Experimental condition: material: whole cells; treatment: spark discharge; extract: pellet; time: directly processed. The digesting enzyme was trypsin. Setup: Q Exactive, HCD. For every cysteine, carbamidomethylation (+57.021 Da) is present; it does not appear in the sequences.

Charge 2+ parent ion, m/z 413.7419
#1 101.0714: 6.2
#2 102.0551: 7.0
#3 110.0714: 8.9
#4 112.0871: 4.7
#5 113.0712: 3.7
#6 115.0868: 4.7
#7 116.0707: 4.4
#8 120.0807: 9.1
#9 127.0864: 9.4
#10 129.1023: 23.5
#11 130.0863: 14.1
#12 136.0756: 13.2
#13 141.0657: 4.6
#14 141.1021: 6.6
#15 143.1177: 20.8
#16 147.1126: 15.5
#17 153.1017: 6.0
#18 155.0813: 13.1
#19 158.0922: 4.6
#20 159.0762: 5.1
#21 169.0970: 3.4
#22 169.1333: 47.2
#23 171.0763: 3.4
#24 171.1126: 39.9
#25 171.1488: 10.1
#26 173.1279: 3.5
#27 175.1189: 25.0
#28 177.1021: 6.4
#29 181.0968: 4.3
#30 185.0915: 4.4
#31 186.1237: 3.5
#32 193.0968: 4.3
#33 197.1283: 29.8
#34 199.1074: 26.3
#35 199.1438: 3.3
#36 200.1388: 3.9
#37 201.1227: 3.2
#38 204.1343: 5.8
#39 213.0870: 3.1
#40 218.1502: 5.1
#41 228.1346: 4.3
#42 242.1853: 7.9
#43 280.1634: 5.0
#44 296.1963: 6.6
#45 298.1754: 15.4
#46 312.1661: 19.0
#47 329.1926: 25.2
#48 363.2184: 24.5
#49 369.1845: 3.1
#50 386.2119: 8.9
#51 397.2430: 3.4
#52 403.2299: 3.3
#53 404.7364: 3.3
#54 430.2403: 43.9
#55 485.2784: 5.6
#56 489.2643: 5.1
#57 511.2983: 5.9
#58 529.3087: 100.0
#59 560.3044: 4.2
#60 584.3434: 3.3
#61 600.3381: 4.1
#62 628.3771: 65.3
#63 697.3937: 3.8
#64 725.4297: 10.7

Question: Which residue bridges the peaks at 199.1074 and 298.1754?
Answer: gap=99.0680; residue=valine (V); residue mass=99.0684

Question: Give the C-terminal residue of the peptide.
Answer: R = arginine.

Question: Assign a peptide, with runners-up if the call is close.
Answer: TPVVTPGR [99%]

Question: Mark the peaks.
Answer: imm(R-17) (112.0871), internal PG-28 (127.0864), internal PG (155.0813), y_1-17 (158.0922), internal PV-28 (169.1333), a_2 (171.1126), internal VV-28 (171.1488), internal VT-28 (173.1279), y_1 (175.1189), b_2-18 (181.0968), internal PV (197.1283), b_2 (199.1074), internal VV (199.1438), internal VT (201.1227), b_3-18 (280.1634), internal PVV (296.1963), b_3 (298.1754), y_3-17 (312.1661), y_3 (329.1926), y_7^2 (363.2184), b_4 (397.2430), parent-18^2 (404.7364), y_4 (430.2403), y_5-18 (511.2983), y_5 (529.3087), y_6 (628.3771), y_7 (725.4297)

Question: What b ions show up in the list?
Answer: b2, b3 and b4.

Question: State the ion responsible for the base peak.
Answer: m/z 529.3087, ion y_5, the last 5 residues (VTPGR), charge 1+.